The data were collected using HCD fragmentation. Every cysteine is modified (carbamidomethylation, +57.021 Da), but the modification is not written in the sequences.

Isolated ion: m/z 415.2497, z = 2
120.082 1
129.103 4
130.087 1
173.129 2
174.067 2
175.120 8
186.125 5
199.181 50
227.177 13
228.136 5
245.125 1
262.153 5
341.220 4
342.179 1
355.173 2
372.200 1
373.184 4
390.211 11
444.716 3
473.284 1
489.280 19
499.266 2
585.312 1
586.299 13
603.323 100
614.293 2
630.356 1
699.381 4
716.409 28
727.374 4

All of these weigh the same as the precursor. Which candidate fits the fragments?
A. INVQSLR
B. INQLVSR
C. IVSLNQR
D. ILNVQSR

ILNVQSR, option D. The b and y ions that match come to 3 for A, 4 for B, 2 for C and 8 for D.

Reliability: near certain, 99%
Explained peaks:
- 175.12: y1
- 199.18: a2
- 227.18: b2
- 228.14: internal LN
- 245.13: y2-NH3
- 262.15: y2
- 341.22: b3
- 342.18: internal NVQ
- 372.20: y3-H2O
- 373.18: y3-NH3
- 390.21: y3
- 489.28: y4
- 585.31: y5-H2O
- 586.30: y5-NH3
- 603.32: y5
- 699.38: y6-NH3
- 716.41: y6